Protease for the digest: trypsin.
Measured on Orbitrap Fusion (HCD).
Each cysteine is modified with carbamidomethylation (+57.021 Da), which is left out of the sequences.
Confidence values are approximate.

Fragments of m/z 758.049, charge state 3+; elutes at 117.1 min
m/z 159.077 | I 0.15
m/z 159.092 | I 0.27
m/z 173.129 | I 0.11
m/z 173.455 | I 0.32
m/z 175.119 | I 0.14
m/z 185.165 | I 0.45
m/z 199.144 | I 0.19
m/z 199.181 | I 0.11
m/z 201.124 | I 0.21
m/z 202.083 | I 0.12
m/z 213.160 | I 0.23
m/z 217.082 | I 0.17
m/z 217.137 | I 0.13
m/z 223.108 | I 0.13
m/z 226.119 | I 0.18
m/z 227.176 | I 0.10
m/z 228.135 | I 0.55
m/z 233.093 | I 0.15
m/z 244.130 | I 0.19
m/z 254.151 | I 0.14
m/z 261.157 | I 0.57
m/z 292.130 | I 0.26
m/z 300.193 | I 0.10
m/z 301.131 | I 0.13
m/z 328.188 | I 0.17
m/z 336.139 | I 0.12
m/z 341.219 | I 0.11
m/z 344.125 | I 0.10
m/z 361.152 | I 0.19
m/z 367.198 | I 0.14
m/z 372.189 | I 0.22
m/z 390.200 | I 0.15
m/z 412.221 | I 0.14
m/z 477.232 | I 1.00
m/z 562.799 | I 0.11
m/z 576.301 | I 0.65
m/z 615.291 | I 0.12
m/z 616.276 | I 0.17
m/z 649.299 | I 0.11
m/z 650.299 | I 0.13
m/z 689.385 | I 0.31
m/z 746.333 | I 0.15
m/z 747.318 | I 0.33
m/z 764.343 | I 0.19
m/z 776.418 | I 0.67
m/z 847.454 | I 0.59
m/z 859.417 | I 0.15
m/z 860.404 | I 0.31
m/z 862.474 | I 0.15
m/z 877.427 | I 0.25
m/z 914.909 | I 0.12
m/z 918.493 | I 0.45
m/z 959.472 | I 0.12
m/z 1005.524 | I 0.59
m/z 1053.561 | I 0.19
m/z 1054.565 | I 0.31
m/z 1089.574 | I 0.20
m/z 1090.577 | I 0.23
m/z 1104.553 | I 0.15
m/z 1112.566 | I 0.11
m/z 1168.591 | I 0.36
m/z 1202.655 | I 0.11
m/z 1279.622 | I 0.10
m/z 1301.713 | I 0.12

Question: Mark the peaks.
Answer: 159.077: int SA, 173.129: int SL-CO, 185.165: int IV-CO, 201.124: int SL, 202.083: int NS, 213.160: int IV, 217.082: int SE, 228.135: b3, 244.130: y2-NH3, 261.157: y2, 292.130: int QY, 300.193: int SLV, 336.139: int GFM, 341.219: int IVQ, 372.189: y3-H2O, 390.200: y3, 477.232: y4, 576.301: y5, 615.291: b7-H2O, 616.276: b7-NH3, 689.385: y6, 746.333: b8-H2O, 747.318: b8-NH3, 764.343: b8, 776.418: y7, 847.454: y8, 859.417: b9-H2O, 860.404: b9-NH3, 877.427: b9, 918.493: y9, 959.472: b10-NH3, 1005.524: y10, 1104.553: b11, 1168.591: y11, 1279.622: y12-NH3

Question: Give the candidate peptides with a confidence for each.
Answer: GGLNSGFMIVQYSAASLVSENK
Certainty: almost certain
Not ruled out: none

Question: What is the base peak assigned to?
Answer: At m/z 477.232: y4, corresponding to the last 4 residues (SENK), charge 1+.